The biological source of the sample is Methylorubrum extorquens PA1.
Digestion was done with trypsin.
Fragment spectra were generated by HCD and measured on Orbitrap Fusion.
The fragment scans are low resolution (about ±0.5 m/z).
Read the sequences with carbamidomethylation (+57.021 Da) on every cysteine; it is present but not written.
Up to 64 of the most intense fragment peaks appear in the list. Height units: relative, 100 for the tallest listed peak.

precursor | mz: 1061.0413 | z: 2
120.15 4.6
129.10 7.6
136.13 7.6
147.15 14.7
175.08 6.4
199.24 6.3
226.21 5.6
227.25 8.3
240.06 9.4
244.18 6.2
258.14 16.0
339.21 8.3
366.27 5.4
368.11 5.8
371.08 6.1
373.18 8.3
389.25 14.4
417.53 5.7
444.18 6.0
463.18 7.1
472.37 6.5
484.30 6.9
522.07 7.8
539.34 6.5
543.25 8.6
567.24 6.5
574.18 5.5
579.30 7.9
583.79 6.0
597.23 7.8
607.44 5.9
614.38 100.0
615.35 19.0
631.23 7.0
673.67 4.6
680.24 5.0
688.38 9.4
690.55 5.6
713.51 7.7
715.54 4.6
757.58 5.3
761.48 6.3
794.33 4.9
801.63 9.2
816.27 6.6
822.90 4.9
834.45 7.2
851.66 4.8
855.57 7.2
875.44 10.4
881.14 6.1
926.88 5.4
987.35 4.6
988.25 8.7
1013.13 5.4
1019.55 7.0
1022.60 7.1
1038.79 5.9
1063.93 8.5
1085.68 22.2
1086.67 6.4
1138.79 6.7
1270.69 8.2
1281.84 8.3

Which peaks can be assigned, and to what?
mz,ion
147.15,y1 +K
389.25,y3 +IE
614.38,y5 +PQ
713.51,y6 +V
1085.68,y9 +PM[Oxidation]Q
543.25,y9²⁺
1270.69,y11 +AN
227.25,b2 +LI
484.30,b4 +EQ
631.23,b5 +F
688.38,b6 +G
129.10,y1-H2O
258.14,y2-H2O
339.21,b3-NH3
834.45,b7-NH3
1019.55,b9-NH3
199.24,a2
120.15,Imm-F
136.13,Imm-Y
615.35,y5+i
1086.67,y9+i

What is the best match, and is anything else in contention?
LIEQFGYANPM[Oxidation]QVPQIEK
Certainty: 0.99

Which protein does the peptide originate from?
Large ribosomal subunit protein uL5 (rplE, A0A1S1P4W9), residues 25 to 42.